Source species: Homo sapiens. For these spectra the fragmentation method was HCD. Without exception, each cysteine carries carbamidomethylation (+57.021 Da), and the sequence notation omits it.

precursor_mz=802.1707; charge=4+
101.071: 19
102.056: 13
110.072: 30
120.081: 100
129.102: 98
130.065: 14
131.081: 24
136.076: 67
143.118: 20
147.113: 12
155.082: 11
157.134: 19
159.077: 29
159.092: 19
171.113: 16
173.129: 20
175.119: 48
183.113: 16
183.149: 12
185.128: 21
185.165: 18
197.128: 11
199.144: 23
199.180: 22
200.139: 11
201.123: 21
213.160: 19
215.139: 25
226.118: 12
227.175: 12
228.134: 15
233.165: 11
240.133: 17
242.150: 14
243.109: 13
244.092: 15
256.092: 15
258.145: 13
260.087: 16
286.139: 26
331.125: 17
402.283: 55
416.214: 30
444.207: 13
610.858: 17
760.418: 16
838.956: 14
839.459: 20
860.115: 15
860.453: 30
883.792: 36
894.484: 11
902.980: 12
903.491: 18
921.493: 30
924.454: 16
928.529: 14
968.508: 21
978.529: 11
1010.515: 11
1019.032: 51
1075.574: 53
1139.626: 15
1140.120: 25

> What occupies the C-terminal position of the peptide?
Residue: arginine (R).

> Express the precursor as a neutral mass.
3204.654 Da, calculated as (m/z − 1.00728) × 4.

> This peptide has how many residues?
29 amino acid residues.

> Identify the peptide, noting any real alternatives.
ASDGLLAGNEKLTMQNLNDRLASYLDKVR - 0.99

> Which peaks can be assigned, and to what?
[(136.08, "Y immonium"), (402.28, "y3"), (1075.57, "y18++"), (1019.03, "y17++"), (175.12, "y1"), (883.79, "y23+++"), (860.45, "y22+++ M+1"), (921.49, "y24+++"), (416.21, "a5"), (159.08, "b2"), (286.14, "int(DGL)"), (1140.12, "y19++ M+1"), (131.08, "a2"), (968.51, "y16++"), (839.46, "y14++ M+1"), (101.07, "Q immonium"), (331.13, "b4"), (610.86, "y10++"), (260.09, "int(SDG)"), (256.09, "b3-H2O"), (860.12, "y22+++"), (1139.63, "y19++"), (242.15, "int(LAG)"), (838.96, "y14++"), (243.11, "int(AGN)"), (444.21, "b5"), (102.06, "E immonium"), (902.98, "y15++"), (1010.52, "y17-NH3++")]

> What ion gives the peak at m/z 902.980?
The signal at m/z 902.980 corresponds to y15++, namely the last 15 residues (QNLNDRLASYLDKVR), charge 2+.

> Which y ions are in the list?
y1, y3, y10, y14, y15, y16, y17, y18, y19, y22, y23 and y24.

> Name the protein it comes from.
Keratin, type I cytoskeletal 19 (KRT19, P08727), residues 71 to 99.